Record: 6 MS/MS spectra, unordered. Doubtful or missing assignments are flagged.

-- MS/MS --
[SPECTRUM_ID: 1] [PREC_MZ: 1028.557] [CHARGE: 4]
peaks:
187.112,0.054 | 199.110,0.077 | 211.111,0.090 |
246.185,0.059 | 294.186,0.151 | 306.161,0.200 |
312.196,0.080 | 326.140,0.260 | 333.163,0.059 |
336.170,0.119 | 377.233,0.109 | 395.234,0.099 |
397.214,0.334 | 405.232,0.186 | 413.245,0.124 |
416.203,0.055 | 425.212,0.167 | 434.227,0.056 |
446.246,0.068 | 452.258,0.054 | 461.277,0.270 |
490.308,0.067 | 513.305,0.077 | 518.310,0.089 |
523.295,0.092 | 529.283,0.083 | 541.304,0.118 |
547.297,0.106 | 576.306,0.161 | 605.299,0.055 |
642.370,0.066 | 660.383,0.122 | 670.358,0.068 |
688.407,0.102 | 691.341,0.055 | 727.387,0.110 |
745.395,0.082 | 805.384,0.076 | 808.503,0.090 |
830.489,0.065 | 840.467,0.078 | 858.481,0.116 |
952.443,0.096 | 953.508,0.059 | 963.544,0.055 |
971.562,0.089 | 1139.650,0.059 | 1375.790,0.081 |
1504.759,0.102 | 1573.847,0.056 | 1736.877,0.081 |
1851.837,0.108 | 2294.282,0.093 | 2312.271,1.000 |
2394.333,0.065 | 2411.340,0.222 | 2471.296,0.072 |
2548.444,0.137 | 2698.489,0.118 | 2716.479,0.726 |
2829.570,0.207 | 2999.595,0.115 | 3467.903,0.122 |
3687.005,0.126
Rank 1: [Gln->pyro-Glu]-QVDVPTLTGAFGILPAHVPTLQVLRPGVVTVFNDDGSAVK (confidence 90%)
Cleavages seen: 16 of 39
Ion assignments: 199.110 [internal PT], 211.111 [b2], 246.185 [y2], 326.140 [b3], 425.212 [b4], 461.277 [y5], 541.304 [internal PTLTGA], 576.306 [y6], 605.299 [b6-18], 691.341 [y7], 805.384 [y8], 952.443 [y9], 1504.759 [y15], 1573.847 [y30^2], 2294.282 [y22-18], 2312.271 [y22], 2394.333 [y23-17], 2411.340 [y23], 2548.444 [y24], 2698.489 [y26-18], 2716.479 [y26], 2829.570 [y27], 3687.005 [y36]

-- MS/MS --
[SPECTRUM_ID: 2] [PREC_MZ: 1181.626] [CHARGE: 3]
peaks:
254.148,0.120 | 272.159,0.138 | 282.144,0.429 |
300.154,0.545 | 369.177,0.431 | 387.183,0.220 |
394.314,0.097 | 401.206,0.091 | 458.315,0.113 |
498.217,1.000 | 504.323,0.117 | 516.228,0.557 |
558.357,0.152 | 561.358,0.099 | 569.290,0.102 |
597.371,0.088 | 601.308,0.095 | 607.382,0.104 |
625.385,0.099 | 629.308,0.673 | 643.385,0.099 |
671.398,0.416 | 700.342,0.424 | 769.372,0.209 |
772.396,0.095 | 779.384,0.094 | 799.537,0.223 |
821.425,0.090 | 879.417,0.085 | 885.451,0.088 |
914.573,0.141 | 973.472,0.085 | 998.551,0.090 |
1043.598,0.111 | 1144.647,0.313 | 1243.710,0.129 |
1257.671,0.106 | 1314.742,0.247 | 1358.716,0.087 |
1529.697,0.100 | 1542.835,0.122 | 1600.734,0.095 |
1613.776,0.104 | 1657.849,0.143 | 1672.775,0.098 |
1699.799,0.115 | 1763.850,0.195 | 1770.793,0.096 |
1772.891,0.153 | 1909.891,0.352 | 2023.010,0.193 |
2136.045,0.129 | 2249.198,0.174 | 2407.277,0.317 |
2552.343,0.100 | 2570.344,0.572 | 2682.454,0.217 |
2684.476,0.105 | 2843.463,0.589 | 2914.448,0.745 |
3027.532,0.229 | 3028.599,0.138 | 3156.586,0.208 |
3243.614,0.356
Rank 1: [Acetyl]-ASVSELAC[Carbamidomethyl]IYSALILHDDEVAVTEDKLNALIK (confidence 90%)
Cleavages seen: 17 of 31; Taxon: Sparus aurata
Ion assignments: 272.159 [a3], 282.144 [b3-18], 300.154 [b3], 369.177 [b4-18], 387.183 [b4], 498.217 [b5-18], 516.228 [b5], 558.357 [y5], 629.308 [b6], 700.342 [b7], 799.537 [y7], 914.573 [y8], 973.472 [b9], 1043.598 [y9], 1144.647 [y10], 1243.710 [y11], 1314.742 [y12], 1542.835 [y14], 1772.891 [y16], 2249.198 [y20], 2407.277 [y22], 2552.343 [y23-18], 2570.344 [y23], 2843.463 [y25], 2914.448 [y26], 3027.532 [y27], 3156.586 [y28], 3243.614 [y29]

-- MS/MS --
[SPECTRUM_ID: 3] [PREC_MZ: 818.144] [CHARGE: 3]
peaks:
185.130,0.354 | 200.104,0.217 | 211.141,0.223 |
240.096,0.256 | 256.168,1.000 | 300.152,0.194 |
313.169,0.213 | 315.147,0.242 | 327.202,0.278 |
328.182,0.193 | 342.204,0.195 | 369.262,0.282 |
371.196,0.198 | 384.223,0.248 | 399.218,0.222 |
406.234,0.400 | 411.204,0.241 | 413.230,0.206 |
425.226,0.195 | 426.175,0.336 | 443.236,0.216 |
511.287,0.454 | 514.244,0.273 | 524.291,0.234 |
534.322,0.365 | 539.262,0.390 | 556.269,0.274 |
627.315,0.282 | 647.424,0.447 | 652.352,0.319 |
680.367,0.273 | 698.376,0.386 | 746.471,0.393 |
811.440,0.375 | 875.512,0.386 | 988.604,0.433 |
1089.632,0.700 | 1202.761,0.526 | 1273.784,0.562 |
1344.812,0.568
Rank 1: ALAIAQQADIIAALTLEVLKGTTK (confidence 90%)
Cleavages seen: 10 of 23; Taxon: Sparus aurata
Ion assignments: 185.130 [b2], 256.168 [b3], 342.204 [internal DII], 384.223 [internal AIAQ], 406.234 [y4], 534.322 [y5], 746.471 [y7], 875.512 [y8], 988.604 [y9], 1089.632 [y10], 1273.784 [y12], 1344.812 [y13]

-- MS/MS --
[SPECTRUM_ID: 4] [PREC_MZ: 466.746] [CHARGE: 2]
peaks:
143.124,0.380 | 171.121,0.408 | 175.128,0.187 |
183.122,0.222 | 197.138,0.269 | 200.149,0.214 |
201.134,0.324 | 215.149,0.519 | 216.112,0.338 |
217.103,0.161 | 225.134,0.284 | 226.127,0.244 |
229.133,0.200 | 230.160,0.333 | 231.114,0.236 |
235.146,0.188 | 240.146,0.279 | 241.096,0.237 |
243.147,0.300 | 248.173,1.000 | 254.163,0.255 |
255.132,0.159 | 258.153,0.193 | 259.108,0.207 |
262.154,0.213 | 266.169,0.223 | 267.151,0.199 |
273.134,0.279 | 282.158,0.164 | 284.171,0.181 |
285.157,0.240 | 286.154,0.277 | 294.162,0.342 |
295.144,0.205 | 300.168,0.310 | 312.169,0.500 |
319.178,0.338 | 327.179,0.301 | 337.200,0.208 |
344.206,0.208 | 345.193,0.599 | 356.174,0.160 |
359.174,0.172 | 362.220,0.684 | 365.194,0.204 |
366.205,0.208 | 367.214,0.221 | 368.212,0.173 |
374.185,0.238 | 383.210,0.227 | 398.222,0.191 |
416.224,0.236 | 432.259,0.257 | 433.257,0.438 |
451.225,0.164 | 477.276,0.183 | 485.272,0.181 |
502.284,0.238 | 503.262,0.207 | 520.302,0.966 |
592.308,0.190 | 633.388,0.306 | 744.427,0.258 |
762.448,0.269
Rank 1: no peptide assigned

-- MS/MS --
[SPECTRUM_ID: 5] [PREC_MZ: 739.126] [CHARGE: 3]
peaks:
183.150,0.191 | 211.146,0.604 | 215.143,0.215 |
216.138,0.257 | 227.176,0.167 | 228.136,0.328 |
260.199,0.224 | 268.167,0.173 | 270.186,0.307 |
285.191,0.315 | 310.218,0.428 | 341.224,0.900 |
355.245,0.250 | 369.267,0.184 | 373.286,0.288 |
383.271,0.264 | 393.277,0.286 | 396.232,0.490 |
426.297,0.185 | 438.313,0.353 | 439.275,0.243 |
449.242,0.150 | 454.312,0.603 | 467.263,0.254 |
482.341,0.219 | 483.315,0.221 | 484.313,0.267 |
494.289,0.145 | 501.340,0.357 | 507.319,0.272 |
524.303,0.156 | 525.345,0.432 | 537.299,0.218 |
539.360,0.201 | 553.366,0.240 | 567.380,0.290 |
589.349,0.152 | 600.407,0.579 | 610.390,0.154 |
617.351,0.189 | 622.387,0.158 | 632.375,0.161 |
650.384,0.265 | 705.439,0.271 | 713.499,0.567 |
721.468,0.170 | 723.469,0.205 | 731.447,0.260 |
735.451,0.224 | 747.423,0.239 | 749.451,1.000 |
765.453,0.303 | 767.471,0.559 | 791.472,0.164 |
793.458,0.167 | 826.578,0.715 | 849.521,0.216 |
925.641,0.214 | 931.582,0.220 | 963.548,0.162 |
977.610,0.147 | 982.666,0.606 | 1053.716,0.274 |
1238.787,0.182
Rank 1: EISKPLVPLGQAGVLLVQILK (confidence 99%)
Cleavages seen: 11 of 20; Taxon: Sparus aurata
Ion assignments: 215.143 [a2], 228.136 [internal AGV], 260.199 [y2], 268.167 [internal PLG], 373.286 [y3], 467.263 [internal PLGQA], 483.315 [y9-17^2], 484.313 [y4-17], 501.340 [y4], 537.299 [b5-18], 600.407 [y5], 650.384 [b6-18], 713.499 [y6], 749.451 [b7-18], 767.471 [b7], 826.578 [y7], 849.521 [b17-17^2], 925.641 [y8], 977.610 [b9], 982.666 [y9], 1053.716 [y10], 1238.787 [y12]

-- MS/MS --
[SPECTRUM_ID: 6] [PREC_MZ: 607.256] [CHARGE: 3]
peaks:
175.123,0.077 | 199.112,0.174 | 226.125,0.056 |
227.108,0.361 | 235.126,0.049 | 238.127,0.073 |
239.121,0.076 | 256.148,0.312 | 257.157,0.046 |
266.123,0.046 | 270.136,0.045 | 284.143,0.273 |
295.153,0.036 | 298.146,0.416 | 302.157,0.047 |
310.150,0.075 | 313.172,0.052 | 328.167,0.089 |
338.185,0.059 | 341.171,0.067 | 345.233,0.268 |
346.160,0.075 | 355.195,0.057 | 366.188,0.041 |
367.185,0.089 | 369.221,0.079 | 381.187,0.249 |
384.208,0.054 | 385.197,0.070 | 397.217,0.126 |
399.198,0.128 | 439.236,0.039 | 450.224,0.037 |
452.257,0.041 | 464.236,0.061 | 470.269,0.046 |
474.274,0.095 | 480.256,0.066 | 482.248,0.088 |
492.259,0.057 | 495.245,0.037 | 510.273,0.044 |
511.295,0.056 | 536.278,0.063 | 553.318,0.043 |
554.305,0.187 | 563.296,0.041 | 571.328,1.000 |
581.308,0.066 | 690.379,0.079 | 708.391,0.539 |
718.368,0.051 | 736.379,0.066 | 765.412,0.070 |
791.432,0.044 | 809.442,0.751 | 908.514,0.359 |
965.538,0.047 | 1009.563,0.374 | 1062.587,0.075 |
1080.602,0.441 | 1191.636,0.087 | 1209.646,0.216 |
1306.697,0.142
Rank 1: unidentified

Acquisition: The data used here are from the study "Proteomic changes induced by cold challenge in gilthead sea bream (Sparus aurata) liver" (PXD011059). The analysed material came from Sparus aurata. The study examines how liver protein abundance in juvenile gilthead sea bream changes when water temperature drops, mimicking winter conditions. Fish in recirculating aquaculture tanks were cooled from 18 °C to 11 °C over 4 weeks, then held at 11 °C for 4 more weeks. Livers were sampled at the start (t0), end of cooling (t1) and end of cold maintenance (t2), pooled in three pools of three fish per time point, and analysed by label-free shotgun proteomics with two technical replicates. Enzyme used for proteolysis: trypsin. The peptides were measured on Q-Tof Ultima.